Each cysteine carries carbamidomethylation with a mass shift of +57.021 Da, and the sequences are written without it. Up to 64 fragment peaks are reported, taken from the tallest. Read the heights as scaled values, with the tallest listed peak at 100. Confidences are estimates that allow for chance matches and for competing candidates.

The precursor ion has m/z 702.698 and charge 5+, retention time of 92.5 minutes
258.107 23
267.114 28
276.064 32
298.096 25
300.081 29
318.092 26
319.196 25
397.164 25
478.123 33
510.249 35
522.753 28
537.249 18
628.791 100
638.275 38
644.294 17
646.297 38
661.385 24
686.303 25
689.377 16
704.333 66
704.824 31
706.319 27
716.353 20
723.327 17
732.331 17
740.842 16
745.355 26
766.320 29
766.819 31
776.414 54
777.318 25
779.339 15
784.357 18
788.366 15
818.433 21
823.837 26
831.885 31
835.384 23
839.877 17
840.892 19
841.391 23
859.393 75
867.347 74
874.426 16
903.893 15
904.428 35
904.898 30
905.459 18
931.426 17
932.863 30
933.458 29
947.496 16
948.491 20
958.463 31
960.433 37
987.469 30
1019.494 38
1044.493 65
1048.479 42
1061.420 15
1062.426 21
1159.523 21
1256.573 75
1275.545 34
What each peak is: 646.297 (y5) | 987.469 (y8) | 1044.493 (y9) | 522.753 (y9^2) | 1159.523 (y10) | 1256.573 (y11) | 628.791 (y11^2) | 686.303 (y12^2) | 766.320 (y13^2) | 823.837 (y14^2) | 867.347 (y15^2) | 932.863 (y16^2) | 1061.420 (y19^2) | 644.294 (b5) | 745.355 (b6) | 859.393 (b8) | 958.463 (b9) | 537.249 (b10^2) | 1275.545 (b12) | 638.275 (b12^2) | 723.327 (b14^2) | 784.357 (b7-H2O) | 841.391 (b8-H2O) | 258.107 (int. GEA) | 276.064 (int. DC) | 298.096 (int. CH) | 300.081 (int. DSD-H2O) | 318.092 (int. DSD) | 478.123 (int. SDCD) | 766.819 (y13^2 13C)
Hits:
* IEHTYTGGVDSDLGEAMSDCDPDGPLMCHTTK: 99%
Theoretical neutral mass: 3508.4527 Da | Bonds covered: 18 of 31 | Source protein: 116 kDa U5 small nuclear ribonucleoprotein component (EFTUD2, Q15029) | Location: 449-480 | Measured neutral mass: 3508.454 Da | Order not shown by the fragments: I1-Y5, S11-D12, E15-A16, P25-M27, C28-K32

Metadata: The sample was sourced from Homo sapiens. Sample conditions: strain: K562; treatment: none (nuclear proteome); extract: nuclear extract, FASP digest; method: label-free, SAX fractionation; fraction: SAX pH 3. The protease here was trypsin. Ions fragmented via HCD.